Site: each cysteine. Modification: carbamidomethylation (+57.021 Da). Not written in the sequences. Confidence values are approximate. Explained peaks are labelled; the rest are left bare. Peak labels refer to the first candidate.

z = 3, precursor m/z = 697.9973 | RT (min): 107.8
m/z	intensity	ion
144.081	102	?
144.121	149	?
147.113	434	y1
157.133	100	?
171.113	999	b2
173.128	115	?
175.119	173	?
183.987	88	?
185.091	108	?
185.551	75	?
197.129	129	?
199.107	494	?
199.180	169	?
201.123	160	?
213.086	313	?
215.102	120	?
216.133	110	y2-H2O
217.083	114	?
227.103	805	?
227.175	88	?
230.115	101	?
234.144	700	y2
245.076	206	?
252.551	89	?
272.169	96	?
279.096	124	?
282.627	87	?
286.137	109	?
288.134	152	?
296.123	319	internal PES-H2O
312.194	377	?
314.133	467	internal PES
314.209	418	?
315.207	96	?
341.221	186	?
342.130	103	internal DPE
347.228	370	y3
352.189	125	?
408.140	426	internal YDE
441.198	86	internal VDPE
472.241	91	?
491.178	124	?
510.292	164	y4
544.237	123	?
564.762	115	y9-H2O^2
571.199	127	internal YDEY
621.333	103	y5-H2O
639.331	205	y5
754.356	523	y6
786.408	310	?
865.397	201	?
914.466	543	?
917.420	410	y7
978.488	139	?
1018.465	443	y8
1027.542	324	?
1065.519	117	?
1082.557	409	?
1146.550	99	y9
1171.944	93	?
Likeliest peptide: GIVDPESFTQTYDEYISK 99%
Modifications: none; Molecular formula: C94H138N20O34; Calculated mass: 2090.9684 Da; Error: +0.8 ppm; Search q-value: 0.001; Order not shown by the fragments: G1-I2, V3-T9

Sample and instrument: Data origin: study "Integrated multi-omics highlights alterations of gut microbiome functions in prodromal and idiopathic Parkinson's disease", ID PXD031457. Recorded for this sample: organism: human gut metagenome; material: feces. Digestion protease: trypsin. The spectra were recorded on Q Exactive HF.